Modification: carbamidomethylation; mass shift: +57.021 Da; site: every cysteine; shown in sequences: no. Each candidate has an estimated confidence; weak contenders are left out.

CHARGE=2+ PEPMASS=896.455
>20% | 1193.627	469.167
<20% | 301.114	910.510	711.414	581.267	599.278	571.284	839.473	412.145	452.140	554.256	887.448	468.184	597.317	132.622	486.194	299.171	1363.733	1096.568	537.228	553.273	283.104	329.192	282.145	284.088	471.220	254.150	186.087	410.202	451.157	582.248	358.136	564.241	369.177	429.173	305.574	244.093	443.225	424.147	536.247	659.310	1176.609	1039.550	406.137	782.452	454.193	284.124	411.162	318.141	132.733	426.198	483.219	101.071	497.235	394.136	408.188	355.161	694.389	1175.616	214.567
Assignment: QGDQGIPGEAGAP(+15.99)GLVGPR 70%
Labelled peaks:
101.07: a_1
186.09: b_2
244.09: internal DQ
254.15: internal VGP
283.10: b_3-H2O
284.09: b_3-NH3
284.12: internal PGE
299.17: internal QGI
301.11: b_3
329.19: y_3
355.16: internal PGEA
358.14: internal GDQG
411.16: b_4-H2O
412.15: b_4-NH3
429.17: b_4
468.18: b_5-H2O
469.17: b_5-NH3
483.22: internal PGEAGA
486.19: b_5
571.28: a_6
581.27: b_6-H2O
582.25: b_6-NH3
597.32: y_13(2+)
599.28: b_6
694.39: y_7-NH3
711.41: y_7
782.45: y_8
839.47: y_9
887.45: prec-H2O(2+)
910.51: y_10
1039.55: y_11
1096.57: y_12
1175.62: y_13-H2O
1176.61: y_13-NH3
1193.63: y_13
1363.73: y_15

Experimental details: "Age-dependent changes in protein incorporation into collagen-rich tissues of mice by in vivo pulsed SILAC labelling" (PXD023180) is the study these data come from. This sample is of Mus musculus origin. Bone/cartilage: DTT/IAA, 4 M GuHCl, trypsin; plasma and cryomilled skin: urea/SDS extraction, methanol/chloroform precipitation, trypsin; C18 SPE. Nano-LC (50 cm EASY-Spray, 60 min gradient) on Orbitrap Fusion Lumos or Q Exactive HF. Sample conditions: treatment: pulsed SILAC heavy lysine diet. Protease: trypsin. Fragmentation type: HCD.